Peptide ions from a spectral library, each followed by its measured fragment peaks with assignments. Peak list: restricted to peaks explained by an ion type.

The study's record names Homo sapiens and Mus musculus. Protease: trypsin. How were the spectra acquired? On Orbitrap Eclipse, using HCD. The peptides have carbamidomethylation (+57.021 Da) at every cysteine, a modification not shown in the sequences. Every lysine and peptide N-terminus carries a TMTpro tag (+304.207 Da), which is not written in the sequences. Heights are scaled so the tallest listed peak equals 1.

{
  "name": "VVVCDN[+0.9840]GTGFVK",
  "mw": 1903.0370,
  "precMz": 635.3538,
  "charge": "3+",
  "mz_values": [120.081, 141.066, 159.076, 177.102, 205.097, 276.065, 305.214, 376.288, 391.092, 404.283, 451.320, 475.357, 503.351, 550.389, 574.425, 602.420, 697.457, 734.456, 754.478, 762.451, 877.476, 992.505, 1049.526, 1189.584, 1207.596],
  "intensity_values": [0.23, 0.02, 0.04, 0.05, 0.02, 0.09, 0.21, 0.12, 0.08, 0.50, 1.00, 0.04, 0.74, 0.44, 0.06, 0.71, 0.10, 0.04, 0.16, 0.13, 0.12, 0.08, 0.04, 0.02, 0.05],
  "label": ["immonium F", "internal GT-H2O", "internal GT", "internal GF-CO", "internal GF", "internal CD", "tag ion", "a_1", "internal CDN[+0.9840]", "b_1", "y_1", "a_2", "b_2", "y_2", "a_3", "b_3", "y_3", "a_4", "y_4", "b_4", "b_5", "b_6", "b_7", "b_9-H2O", "b_9"]
}
Match confidence: 99%